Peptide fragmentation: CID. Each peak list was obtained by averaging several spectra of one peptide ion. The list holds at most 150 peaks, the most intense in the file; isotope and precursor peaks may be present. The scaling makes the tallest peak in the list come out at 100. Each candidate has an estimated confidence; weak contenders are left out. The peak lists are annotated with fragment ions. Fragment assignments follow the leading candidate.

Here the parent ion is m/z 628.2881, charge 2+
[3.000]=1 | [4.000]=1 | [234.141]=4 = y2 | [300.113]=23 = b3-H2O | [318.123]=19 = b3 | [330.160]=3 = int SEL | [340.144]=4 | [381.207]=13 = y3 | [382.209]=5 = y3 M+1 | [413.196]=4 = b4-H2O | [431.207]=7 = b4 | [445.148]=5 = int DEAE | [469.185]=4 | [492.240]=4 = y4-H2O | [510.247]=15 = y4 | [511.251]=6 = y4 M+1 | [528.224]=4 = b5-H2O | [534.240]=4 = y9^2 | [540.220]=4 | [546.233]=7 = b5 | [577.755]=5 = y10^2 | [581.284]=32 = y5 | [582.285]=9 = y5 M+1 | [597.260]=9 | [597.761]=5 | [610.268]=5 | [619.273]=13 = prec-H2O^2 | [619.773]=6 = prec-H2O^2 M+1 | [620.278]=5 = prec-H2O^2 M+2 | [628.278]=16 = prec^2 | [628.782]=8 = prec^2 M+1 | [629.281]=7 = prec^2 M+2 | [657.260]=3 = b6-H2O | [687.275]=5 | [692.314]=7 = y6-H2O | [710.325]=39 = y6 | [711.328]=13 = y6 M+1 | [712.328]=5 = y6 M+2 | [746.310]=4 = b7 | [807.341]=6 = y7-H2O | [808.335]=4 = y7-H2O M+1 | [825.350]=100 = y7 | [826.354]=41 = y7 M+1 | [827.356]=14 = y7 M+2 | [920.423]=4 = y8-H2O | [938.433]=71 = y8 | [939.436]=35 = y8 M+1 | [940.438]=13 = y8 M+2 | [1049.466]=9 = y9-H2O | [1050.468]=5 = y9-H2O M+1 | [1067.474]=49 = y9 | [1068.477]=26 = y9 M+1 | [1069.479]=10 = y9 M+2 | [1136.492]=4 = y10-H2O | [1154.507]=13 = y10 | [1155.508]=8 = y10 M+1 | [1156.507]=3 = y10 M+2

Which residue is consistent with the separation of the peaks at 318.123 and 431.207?
gap=113.084; residue=leucine or isoleucine (L/I); residue mass=113.084

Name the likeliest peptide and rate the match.
TSELDEAEFSK (confidence 0.99)

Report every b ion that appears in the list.
b3, b4, b5 and b7.